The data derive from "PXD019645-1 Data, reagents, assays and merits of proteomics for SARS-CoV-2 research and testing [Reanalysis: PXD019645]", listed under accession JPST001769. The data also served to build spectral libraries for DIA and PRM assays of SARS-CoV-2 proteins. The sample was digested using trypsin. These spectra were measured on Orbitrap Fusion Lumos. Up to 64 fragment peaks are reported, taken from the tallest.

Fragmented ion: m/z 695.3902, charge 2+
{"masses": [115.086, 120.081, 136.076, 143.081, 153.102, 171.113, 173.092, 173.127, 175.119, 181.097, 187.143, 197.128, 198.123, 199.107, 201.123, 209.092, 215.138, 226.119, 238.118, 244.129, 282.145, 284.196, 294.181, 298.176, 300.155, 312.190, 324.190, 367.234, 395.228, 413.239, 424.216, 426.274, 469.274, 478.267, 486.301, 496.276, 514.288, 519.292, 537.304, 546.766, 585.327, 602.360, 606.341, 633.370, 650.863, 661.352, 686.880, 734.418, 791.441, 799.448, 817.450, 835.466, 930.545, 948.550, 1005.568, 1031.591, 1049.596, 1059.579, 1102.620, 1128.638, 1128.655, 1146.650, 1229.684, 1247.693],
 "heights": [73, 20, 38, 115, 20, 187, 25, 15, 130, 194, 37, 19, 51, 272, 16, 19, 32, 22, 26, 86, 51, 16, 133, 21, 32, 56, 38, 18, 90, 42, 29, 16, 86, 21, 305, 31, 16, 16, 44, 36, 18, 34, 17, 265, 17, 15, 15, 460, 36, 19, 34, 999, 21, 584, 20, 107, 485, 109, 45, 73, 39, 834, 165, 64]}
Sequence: AATPTLTTFPTIR - almost certain
Chemical formula: C63H104N16O19
Calculated monoisotopic mass: 1388.7664 Da
Bonds covered: 9 of 12
Observed mass: 1388.766 Da
Residues whose order the peaks leave open: P10-I12
What each peak is:
mz,ion
175.119,y1
486.301,y4
633.370,y5
734.418,y6
835.466,y7
948.550,y8
1049.596,y9
1146.650,y10
1247.693,y11
143.081,b2
244.129,b3
469.274,y4-NH3
817.450,y7-H2O
930.545,y8-H2O
1031.591,y9-H2O
1128.638,y10-H2O
1229.684,y11-H2O
650.863,y12-H2O++
226.119,b3-H2O
424.216,b5-H2O
537.304,b6-H2O
115.086,a2
686.880,p-NH3++
171.113,int TP-CO
173.092,int AT
181.097,int TP-H2O
187.143,int TL-CO
197.128,int TL-H2O
199.107,int TP
215.138,int TL
282.145,int TPT-H2O
294.181,int PTL-H2O
300.155,int TPT
312.190,int PTL
413.239,int TPTL
514.288,int PTLTT
661.352,int PTLTTF
120.081,immonium F